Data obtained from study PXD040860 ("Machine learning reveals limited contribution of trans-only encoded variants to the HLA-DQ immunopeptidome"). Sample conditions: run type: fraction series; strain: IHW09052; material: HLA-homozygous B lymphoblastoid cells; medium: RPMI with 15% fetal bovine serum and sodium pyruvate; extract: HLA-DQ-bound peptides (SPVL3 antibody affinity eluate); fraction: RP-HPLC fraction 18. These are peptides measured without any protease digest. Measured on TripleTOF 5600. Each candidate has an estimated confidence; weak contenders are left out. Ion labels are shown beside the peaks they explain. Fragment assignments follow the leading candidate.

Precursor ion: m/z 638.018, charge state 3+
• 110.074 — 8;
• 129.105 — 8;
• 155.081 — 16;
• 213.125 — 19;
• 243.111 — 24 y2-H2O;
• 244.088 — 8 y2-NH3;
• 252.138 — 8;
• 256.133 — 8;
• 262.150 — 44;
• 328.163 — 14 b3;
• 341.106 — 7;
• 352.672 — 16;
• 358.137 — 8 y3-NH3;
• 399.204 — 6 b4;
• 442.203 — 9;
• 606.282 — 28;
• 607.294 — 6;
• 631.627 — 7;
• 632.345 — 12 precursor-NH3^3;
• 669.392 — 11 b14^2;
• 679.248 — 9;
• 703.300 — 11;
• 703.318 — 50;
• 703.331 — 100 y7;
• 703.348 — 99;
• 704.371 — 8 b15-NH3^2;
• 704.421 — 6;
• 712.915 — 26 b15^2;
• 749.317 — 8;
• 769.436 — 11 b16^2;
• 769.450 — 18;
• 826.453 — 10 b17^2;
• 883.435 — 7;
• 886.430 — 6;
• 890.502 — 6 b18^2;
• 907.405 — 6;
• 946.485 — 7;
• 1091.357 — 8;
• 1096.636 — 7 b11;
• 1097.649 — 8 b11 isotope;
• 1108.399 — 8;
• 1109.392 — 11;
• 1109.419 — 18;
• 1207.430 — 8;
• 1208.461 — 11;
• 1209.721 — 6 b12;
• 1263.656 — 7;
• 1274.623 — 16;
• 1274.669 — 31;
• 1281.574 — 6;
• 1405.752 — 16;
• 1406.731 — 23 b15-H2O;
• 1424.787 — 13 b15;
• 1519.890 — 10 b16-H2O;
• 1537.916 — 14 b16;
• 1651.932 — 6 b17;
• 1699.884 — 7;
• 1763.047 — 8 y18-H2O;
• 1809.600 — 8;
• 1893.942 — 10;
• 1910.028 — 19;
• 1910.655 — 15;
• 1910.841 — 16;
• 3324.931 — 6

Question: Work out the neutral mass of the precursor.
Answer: 1911.032 Da, where the mass equals 3 times (m/z − 1.00728).

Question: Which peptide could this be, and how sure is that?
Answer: {"MPVAKKPGSTVIAGSINQN": "very high, 99%"}

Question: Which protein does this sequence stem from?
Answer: Copper-transporting ATPase 1 (ATP7A, Q04656), residues 879 to 897.

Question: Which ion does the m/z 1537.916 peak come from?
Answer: What appears at m/z 1537.916 is b16, namely the first 16 residues (MPVAKKPGSTVIAGSI), charge 1+.

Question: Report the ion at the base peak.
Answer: m/z 703.331: y7, the last 7 residues (AGSINQN), charge 1+.